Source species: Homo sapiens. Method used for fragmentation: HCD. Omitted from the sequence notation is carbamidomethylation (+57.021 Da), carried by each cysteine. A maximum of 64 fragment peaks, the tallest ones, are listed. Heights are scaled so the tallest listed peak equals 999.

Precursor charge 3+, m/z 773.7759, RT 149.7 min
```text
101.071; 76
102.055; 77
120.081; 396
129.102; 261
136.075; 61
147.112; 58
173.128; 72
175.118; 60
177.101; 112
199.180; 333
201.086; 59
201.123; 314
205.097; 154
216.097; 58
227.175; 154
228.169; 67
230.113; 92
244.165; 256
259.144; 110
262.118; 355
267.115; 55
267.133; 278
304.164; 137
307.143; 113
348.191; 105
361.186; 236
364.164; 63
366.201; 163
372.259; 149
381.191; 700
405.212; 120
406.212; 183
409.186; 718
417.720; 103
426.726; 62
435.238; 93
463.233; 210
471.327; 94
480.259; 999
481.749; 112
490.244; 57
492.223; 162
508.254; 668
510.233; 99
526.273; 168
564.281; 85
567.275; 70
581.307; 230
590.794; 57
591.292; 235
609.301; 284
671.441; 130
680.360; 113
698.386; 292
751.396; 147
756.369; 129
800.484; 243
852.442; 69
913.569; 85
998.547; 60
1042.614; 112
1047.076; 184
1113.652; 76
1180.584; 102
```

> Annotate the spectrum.
y1+ +K at 147.112, y2+ +P at 244.165, y3+ +K at 372.259, y4+ +V at 471.327, y6+ +SI at 671.441, y7+ +E at 800.484, y8+ +I at 913.569, y9+ +E at 1042.614, y10+ +A at 1113.652, y19++ at 998.547, y20++ +P at 1047.076, y20+++ at 698.386, b2+ +LL at 227.175, y1-H2O+ at 129.102, a2+ at 199.180, immonium Q at 101.071, immonium E at 102.055

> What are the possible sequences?
LLPPDVSALATQAEIESIVKPK - 0.99